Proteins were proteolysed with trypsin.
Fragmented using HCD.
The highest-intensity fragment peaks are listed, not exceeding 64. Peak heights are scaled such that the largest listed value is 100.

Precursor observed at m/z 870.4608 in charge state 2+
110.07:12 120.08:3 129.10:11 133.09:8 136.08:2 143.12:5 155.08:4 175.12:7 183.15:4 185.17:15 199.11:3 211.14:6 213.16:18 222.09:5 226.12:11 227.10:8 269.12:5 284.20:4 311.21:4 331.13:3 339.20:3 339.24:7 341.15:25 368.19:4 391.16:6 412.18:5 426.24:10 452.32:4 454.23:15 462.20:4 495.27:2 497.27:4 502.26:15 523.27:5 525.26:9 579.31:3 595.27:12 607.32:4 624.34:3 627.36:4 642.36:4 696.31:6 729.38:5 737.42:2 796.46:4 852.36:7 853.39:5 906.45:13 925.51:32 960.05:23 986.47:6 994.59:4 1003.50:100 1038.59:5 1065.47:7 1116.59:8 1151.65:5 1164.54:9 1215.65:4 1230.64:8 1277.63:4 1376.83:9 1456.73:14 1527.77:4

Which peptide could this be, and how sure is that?
VIAPENLPPLTPYC[Carbamidomethyl]R
ID confidence: near certain

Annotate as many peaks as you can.
136.08 Imm-Y; 175.12 y1; 183.15 int LP-28; 185.17 a2; 199.11 int TP; 211.14 int LP; 213.16 b2; 227.10 int PE; 284.20 b3; 341.15 int PEN; 412.18 int APEN; 454.23 int PENL; 502.26 y8^2; 595.27 y4; 624.34 b6; 696.31 y5; 737.42 b7; 906.45 y7; 986.47 y8-17; 1003.50 y8; 1116.59 y9; 1230.64 y10; 1456.73 y12; 1527.77 y13